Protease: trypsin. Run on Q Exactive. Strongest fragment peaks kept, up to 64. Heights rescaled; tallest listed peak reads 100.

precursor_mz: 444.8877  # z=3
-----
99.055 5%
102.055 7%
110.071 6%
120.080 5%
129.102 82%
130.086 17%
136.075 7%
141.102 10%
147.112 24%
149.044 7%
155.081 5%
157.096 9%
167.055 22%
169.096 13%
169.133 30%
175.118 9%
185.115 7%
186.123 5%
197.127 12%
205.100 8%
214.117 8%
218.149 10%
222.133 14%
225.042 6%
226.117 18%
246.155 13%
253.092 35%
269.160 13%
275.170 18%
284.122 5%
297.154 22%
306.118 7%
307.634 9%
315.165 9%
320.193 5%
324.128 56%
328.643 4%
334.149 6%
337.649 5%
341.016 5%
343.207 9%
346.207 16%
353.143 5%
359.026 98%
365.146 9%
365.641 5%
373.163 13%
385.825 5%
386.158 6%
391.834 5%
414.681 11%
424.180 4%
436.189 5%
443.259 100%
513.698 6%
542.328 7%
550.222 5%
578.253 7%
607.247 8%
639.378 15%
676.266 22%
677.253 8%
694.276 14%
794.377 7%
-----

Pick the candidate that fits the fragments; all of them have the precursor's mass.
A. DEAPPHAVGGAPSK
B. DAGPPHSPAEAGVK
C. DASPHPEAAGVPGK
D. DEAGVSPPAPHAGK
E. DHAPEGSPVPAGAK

The answer is E, DHAPEGSPVPAGAK. b and y ion matches: 1 for A, 1 for B, 1 for C, 2 for D and 14 for E.

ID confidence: 0.99
Interpreted peaks: 147.112 y1, 218.149 y2, 275.170 y3, 346.207 y4, 443.259 y5, 222.133 y5++, 542.328 y6, 639.378 y7, 320.193 y7++, 253.092 b2, 324.128 b3, 550.222 b5, 607.247 b6, 694.276 b7, 129.102 y1-H2O, 130.086 y1-NH3, 306.118 b3-H2O, 676.266 b7-H2O, 226.117 internal PAG, 284.122 internal PEG, 297.154 internal PAGA, 102.055 Imm-E, 110.071 Imm-H